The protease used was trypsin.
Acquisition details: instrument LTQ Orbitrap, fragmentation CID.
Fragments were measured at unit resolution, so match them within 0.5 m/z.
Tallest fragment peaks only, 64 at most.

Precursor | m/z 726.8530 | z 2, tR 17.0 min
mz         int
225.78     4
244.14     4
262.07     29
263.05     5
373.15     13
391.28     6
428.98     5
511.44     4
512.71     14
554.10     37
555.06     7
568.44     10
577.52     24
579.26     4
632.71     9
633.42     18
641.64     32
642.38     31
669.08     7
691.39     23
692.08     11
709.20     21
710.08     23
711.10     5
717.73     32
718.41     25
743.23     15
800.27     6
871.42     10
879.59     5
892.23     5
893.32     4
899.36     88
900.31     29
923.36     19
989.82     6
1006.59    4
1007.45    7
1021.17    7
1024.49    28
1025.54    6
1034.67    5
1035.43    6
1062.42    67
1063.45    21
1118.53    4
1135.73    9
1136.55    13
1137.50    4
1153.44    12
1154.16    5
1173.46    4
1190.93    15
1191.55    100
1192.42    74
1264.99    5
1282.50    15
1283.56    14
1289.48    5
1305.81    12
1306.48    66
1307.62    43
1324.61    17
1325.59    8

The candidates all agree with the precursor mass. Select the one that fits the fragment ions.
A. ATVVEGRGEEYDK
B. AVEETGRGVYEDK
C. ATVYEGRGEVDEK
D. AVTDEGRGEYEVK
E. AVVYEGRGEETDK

Candidate B: AVEETGRGVYEDK.

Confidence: 0.99
Interpreted peaks:
262.07 y2
391.28 y3
554.10 y4
923.36 y8
1024.49 y9
512.71 y9²⁺
1153.44 y10
577.52 y10²⁺
1282.50 y11
641.64 y11²⁺
691.39 y12²⁺
428.98 b4
743.23 b7
800.27 b8
899.36 b9
1062.42 b10
1191.55 b11
1306.48 b12
244.14 y2-H2O
373.15 y3-H2O
1007.45 y9-NH3
632.71 y11-H2O²⁺
1173.46 b11-H2O
1289.48 b12-NH3
871.42 a9
717.73 precursor-H2O²⁺
555.06 y4 13C
900.31 b9 13C
1025.54 y9 13C
1063.45 b10 13C
1192.42 b11 13C
1283.56 y11 13C
1307.62 b12 13C